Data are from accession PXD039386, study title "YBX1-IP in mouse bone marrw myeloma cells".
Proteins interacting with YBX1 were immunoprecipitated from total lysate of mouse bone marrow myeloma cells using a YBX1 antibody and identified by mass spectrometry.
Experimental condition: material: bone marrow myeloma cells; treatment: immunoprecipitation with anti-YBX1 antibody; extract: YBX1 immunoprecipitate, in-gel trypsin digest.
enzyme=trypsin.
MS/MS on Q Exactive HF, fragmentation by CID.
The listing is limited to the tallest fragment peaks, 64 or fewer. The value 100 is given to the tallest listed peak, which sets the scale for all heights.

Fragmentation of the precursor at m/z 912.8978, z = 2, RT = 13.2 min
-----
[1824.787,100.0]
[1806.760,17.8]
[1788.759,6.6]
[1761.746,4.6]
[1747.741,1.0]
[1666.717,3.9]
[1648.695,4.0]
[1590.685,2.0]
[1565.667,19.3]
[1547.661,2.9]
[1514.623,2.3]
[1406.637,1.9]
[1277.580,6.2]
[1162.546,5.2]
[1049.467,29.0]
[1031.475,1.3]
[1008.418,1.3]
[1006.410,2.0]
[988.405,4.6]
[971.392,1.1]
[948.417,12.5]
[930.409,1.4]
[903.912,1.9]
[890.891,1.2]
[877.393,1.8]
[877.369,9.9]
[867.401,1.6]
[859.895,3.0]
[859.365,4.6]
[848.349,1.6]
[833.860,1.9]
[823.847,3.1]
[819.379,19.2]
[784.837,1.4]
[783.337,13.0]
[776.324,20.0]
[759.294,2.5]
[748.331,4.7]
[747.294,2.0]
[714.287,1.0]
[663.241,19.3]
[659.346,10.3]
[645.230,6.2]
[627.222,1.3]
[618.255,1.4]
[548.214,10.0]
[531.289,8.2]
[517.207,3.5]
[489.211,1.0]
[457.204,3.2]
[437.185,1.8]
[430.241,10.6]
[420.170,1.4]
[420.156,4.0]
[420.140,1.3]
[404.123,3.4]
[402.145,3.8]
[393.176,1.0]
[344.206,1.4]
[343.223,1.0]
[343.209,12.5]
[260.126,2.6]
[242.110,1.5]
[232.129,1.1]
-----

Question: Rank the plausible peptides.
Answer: (cam)-TTC(cam)QDITEC(cam)QTSPAR - 85%

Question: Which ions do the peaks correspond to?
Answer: 343.209 y3; 430.241 y4; 531.289 y5; 659.346 y6; 819.379 y7; 948.417 y8; 1049.467 y9; 1162.546 y10; 1277.580 y11; 1565.667 y13; 783.337 y13(2+); 1666.717 y14; 833.860 y14(2+); 260.126 b2; 420.156 b3; 548.214 b4; 663.241 b5; 776.324 b6; 877.369 b7; 1006.410 b8; 930.409 y8-H2O; 1547.661 y13-H2O; 1648.695 y14-H2O; 402.145 b3-H2O; 645.230 b5-H2O; 759.294 b6-NH3; 859.365 b7-H2O; 988.405 b8-H2O; 232.129 a2; 748.331 a6; 1824.787 parent; 404.123 internal C(cam)QD; 517.207 internal C(cam)QDI

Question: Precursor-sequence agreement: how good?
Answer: Theory gives m/z 912.8962; the error is then +1.8 ppm.